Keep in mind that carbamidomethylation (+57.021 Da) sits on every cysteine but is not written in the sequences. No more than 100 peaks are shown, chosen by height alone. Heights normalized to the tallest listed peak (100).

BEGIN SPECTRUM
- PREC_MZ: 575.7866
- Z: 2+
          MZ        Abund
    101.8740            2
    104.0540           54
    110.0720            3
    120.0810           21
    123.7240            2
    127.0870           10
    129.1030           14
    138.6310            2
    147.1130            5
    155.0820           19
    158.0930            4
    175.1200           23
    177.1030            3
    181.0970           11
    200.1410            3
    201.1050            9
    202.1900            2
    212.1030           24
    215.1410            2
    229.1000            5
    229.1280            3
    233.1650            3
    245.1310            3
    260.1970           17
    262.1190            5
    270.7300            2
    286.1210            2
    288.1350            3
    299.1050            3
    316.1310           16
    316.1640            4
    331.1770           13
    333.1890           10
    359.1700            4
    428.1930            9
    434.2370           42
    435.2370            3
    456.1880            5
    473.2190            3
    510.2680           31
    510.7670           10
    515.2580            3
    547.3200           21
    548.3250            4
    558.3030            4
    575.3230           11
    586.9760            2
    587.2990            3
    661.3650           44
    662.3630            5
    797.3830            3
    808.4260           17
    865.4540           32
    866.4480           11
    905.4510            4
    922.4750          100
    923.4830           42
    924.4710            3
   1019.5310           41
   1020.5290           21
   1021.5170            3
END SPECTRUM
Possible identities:
1. MPGGFNITSAR (near certain)
Chemical formula: C49H79N15O15S; Precursor error: -1.2 ppm; Matched intensity: 79%; Backbone bonds with an ion: 9 of 10; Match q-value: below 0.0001; Protein: Fatty acid synthase subunit alpha (cel-1, V5IMT9); Organism: Neurospora crassa; Neutral mass: 1149.559 Da; Order not fixed by the main ion series: S9-A10
Fragment annotation: 104.0540 imm M | 120.0810 imm F | 127.0870 internal-PG-28 | 155.0820 internal-PG | 158.0930 y1-17 | 175.1200 y1 | 201.1050 a2 | 212.1030 internal-PGG | 215.1410 internal-IT | 229.1000 b2 | 229.1280 y2-17 | 262.1190 internal-FN | 286.1210 b3 | 316.1640 y3-17 | 333.1890 y3 | 359.1700 internal-PGGF | 434.2370 y4 | 435.2370 y4 M+1 | 510.2680 y10^2 | 510.7670 y10^2 M+1 | 547.3200 y5 | 548.3250 y5 M+1 | 661.3650 y6 | 662.3630 y6 M+1 | 808.4260 y7 | 865.4540 y8 | 905.4510 y9-17 | 922.4750 y9 | 923.4830 y9 M+1 | 1019.5310 y10 | 1020.5290 y10 M+1

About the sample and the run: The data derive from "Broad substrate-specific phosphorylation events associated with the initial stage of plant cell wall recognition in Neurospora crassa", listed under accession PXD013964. Organism(s): Neurospora crassa. Recorded for this sample: strain: FGSC 2489; genotype: wild type; medium: Vogel's salts, pre-grown on 2% sucrose; treatment: D-xylose; dose: 2 mM; time: 2 minute. The protease used was trypsin. Data acquired on Q Exactive.